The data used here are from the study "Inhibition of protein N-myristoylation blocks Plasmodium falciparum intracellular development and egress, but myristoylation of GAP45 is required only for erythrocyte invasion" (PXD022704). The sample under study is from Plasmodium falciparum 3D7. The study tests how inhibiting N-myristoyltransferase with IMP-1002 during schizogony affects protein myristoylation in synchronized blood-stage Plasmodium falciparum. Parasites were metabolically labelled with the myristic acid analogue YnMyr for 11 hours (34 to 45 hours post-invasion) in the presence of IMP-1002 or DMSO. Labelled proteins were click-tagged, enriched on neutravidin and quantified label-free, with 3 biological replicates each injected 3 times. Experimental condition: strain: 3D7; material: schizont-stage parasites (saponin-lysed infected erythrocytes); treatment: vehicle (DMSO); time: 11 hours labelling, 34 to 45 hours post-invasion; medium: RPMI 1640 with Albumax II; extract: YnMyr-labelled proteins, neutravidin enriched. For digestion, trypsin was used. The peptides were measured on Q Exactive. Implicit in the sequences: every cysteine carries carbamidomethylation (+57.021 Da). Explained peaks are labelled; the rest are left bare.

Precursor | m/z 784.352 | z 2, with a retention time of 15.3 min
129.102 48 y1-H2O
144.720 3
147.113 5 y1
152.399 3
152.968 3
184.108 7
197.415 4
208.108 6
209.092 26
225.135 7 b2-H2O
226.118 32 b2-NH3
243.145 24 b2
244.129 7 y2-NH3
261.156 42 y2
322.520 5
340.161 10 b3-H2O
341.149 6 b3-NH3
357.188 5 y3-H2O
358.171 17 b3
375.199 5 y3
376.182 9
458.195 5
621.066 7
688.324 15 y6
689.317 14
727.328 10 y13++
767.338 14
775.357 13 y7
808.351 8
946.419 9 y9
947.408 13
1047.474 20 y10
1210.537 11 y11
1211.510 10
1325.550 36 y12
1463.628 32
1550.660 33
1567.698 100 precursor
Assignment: NKN[+0.9840]YTGNSPSENNK
Probability correct: 0.55
Alternatives: NKNYTGN[+0.9840]SPSENNK - 0.40
Protein: Merozoite surface protein 1 (MSP1, Q8I0U8)
Protein positions: 1213-1226
Protein's organism: Plasmodium falciparum